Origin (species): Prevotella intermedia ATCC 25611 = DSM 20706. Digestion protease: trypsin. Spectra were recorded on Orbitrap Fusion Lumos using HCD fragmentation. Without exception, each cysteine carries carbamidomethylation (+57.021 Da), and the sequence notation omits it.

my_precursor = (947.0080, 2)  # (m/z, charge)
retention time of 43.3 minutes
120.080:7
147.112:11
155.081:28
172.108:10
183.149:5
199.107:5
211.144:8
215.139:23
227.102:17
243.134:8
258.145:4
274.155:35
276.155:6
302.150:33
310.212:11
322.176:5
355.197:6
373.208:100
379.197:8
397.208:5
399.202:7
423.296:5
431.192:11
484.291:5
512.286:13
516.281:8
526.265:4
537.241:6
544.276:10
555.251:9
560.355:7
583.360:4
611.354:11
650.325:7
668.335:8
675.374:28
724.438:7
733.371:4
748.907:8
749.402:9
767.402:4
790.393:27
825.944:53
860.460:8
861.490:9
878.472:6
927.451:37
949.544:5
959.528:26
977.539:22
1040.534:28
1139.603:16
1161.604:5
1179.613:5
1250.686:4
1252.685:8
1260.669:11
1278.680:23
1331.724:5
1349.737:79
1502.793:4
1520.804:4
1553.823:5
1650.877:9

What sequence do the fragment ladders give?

For precursor m/z 947.0080 and charge 2+: neutral mass 1892.001 Da.

Reading the y ions from the C-terminus, with water plus a proton (19.018) as the start:
y1 147.112: +128.094 = K
y2 276.155: +129.043 = E
y3 373.208: +97.053 = P
y? 733.371: +360.163 = a gap (residues unknown)
y? 790.393: +57.022 = G
y? 927.451: +137.058 = H
y? 1040.534: +113.083 = L/I
y? 1139.603: +99.069 = V
y? 1252.685: +113.082 = L/I
y? 1349.737: +97.052 = P
y? 1553.823: +204.086 = a gap consistent with F + G
y? 1650.877: +97.054 = P
From: last y ion; to: whole peptide (MH+); difference: 242.13 = a gap consistent with E + L/I, or K + N

Beginning at a proton (1.007), read the b ions from the N-terminus:
b2 243.134: +242.127 = a gap consistent with E + L/I, or K + N
b4 397.208: +154.074 = a gap consistent with G + P
b5 544.276: +147.068 = F
b? 1520.804: +976.528 = a gap (residues unknown)
How far from the last b ion to MH+ minus water? 354.19 = a gap (residues unknown)

Across the two ladders, b 397.208 to the complement of y 1553.823: 57.02 = G

The steps fix (242.127 Da)PGFPLVLHG(360.163 Da)PEK, where a mass stands for residues that they leave open. Mass does not tell L from I, so L stands for either.

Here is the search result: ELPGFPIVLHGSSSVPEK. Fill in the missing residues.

242.127 Da is EL, whose residues add up to 242.127.
360.163 Da is SSSV, whose residues add up to 360.164.
The peptide's calculated mass is 1892.004 Da.

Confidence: 99%
Interpreted peaks: y3 (373.208), y13 (1349.737), y16++ (825.944), y9 (927.451), PGF internal (302.150), y13++ (675.374), y10 (1040.534), PG internal (155.081), y8 (790.393), a2 (215.139), PE internal (227.102), y11 (1139.603), PGFPI internal (512.286), y1 (147.112), PGFPIV internal (611.354), PIV internal (310.212), b5 (544.276), y16 (1650.877), y14++ isotope (749.402), b2 (243.134), a5 (516.281), LP internal (211.144), b4-H2O (379.197), y12 (1252.685), y14++ (748.907), PIVLH internal (560.355), imm. F (120.080), PGFP internal (399.202), y2 (276.155), y3-H2O (355.197), PIVL internal (423.296), y15 (1553.823), LP-CO internal (183.149), b4 (397.208), y13-H2O (1331.724), PE-CO internal (199.107), b3-H2O (322.176), y7 (733.371), b5-H2O (526.265), b15-H2O (1502.793), y2-H2O (258.145), b15 (1520.804)